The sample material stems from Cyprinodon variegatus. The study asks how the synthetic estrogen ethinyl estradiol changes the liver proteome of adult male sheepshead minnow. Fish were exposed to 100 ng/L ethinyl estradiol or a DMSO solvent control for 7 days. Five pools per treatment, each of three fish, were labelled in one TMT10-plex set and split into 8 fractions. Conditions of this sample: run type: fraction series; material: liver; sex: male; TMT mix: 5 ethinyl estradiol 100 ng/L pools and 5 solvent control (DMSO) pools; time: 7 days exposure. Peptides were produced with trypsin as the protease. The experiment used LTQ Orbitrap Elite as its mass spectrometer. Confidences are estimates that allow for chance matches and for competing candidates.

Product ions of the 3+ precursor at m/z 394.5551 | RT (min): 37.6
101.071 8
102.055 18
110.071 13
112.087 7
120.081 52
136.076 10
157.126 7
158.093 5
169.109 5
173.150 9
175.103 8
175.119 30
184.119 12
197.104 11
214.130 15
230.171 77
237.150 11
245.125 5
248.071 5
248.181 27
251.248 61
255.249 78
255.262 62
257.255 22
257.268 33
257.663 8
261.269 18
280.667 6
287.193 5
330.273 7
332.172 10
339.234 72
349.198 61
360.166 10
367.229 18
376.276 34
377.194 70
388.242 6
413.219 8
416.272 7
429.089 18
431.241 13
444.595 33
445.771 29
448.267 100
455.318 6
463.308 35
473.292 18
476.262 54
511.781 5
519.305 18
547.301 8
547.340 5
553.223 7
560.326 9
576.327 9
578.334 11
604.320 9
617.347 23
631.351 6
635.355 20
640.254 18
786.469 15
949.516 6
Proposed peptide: RGYVAGDSK(+229.16) - 99%
Modifications: a TMT 6/10/11-plex tag on K9
Calculated mass: 1180.6403 Da
Mass error: +2.7 ppm
Assignments:
101.071 8 unknown
102.055 18 unknown
110.071 13 unknown
112.087 7 immonium R-NH3
120.081 52 unknown
136.076 10 immonium Y
157.126 7 unknown
158.093 5 unknown
169.109 5 unknown
173.150 9 unknown
175.103 8 unknown
175.119 30 unknown
184.119 12 unknown
197.104 11 b2-NH3
214.130 15 b2
230.171 77 intact tag
237.150 11 unknown
245.125 5 unknown
248.071 5 unknown
248.181 27 unknown
251.248 61 unknown
255.249 78 unknown
255.262 62 unknown
257.255 22 unknown
257.268 33 unknown
257.663 8 unknown
261.269 18 unknown
280.667 6 y3-H2O++
287.193 5 unknown
330.273 7 unknown
332.172 10 unknown
339.234 72 unknown
349.198 61 a3
360.166 10 b3-NH3
367.229 18 unknown
376.276 34 y1
377.194 70 b3
388.242 6 unknown
413.219 8 unknown
416.272 7 unknown
429.089 18 unknown
431.241 13 unknown
444.595 33 unknown
445.771 29 unknown
448.267 100 a4
455.318 6 unknown
463.308 35 y2
473.292 18 unknown
476.262 54 b4
511.781 5 unknown
519.305 18 a5
547.301 8 b5
547.340 5 unknown
553.223 7 unknown
560.326 9 y3-H2O
576.327 9 a6
578.334 11 y3
604.320 9 b6
617.347 23 y4-H2O
631.351 6 unknown
635.355 20 y4
640.254 18 unknown
786.469 15 unknown
949.516 6 unknown